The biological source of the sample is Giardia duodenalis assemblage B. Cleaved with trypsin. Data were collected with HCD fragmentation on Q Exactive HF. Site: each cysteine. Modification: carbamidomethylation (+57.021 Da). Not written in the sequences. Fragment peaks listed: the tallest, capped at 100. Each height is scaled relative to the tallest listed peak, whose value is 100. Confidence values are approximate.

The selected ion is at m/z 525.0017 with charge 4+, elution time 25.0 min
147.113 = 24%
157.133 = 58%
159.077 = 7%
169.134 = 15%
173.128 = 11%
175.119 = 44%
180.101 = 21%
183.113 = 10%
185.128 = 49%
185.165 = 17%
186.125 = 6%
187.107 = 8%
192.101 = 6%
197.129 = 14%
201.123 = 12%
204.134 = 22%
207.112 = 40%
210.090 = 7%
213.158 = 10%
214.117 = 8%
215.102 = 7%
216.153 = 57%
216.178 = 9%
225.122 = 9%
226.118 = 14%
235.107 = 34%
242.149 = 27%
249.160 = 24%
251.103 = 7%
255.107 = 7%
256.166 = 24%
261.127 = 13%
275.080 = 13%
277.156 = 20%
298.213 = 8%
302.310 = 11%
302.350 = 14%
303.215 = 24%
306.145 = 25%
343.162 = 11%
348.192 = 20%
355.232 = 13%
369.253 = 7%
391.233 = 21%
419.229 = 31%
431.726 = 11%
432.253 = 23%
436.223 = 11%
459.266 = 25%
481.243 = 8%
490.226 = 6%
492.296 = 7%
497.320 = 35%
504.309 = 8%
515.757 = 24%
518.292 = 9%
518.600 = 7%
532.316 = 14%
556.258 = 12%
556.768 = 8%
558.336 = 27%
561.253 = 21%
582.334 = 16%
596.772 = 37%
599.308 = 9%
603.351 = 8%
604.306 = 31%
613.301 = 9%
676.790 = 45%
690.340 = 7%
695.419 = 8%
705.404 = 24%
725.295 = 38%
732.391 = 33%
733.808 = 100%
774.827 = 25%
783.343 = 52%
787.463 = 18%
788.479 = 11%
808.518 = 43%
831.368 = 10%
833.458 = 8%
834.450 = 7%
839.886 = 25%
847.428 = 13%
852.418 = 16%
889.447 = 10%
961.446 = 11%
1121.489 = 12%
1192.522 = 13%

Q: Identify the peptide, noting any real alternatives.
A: LAAYLVNCACNDKGDEKR
Match confidence: firm

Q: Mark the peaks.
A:
175.119 y1
303.215 y2
432.253 y3
604.306 y5
732.391 y6
847.428 y7
481.243 y8 2+
1121.489 y9
561.253 y9 2+
1192.522 y10
596.772 y10 2+
676.790 y11 2+
733.808 y12 2+
783.343 y13 2+
839.886 y14 2+
185.128 b2
256.166 b3
419.229 b4
532.316 b5
725.295 y12-NH3 2+
774.827 y13-NH3 2+
831.368 y14-NH3 2+
157.133 a2
391.233 a4
185.165 int(LV-CO)
186.125 int(KG)
207.112 int(AY-CO)
213.158 int(LV)
214.117 int(VN)
235.107 int(AY)
249.160 int(YL-CO)
275.080 int(NC)
277.156 int(YL)
306.145 int(AAY)
348.192 int(AYL)

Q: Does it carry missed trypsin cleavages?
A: 2: after K13 and K17.

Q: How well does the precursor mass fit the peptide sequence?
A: Calc. m/z 525.0018, error -0.1 ppm.